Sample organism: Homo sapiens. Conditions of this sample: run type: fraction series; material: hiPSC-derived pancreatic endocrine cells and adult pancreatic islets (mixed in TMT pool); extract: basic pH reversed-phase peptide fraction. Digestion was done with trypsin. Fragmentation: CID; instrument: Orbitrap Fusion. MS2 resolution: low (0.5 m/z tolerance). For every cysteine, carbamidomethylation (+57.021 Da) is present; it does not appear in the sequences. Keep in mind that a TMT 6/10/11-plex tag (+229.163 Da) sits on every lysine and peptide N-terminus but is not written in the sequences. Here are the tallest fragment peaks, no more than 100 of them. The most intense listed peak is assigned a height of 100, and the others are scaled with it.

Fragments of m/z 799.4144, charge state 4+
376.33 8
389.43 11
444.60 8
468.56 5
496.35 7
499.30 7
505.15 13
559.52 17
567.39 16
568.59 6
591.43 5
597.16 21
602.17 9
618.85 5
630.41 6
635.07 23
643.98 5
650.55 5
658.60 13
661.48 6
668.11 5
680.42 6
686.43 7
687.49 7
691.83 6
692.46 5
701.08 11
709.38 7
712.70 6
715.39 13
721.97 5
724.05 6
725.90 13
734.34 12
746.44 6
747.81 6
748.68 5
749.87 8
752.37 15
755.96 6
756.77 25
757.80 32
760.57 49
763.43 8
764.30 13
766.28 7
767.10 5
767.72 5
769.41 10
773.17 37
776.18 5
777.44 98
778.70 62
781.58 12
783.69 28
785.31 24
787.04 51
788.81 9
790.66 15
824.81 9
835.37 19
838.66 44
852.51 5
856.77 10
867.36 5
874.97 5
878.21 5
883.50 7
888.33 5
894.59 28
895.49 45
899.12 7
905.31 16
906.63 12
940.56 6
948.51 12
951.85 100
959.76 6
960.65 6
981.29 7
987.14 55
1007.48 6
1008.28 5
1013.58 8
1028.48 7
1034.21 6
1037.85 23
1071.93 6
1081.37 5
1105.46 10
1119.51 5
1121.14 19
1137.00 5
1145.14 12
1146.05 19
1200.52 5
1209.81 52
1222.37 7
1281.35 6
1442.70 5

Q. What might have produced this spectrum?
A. {"SDDNSYDEKYLIATSEQPIAALHR": "very high, 99%"}

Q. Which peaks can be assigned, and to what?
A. 389.43 y_7(2+) | 496.35 y_4 | 567.39 y_5 | 680.42 y_6 | 756.77 b_9(2+) | 760.57 y_14(2+) | 777.44 y_7 | 838.66 b_10(2+) | 905.31 y_8 | 951.85 b_12(2+) | 987.14 b_13(2+) | 1037.85 b_14(2+) | 1146.05 b_16(2+) | 1209.81 b_17(2+)

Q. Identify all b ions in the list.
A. b9, b10, b12, b13, b14, b16 and b17.

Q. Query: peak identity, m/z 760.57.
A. m/z 760.57: y_14(2+), the last 14 residues (LIATSEQPIAALHR), charge 2+.

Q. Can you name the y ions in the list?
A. y4, y5, y6, y7, y8 and y14.

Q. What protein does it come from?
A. Serine--tRNA ligase, cytoplasmic (SARS1, P49591), residues 258 to 281.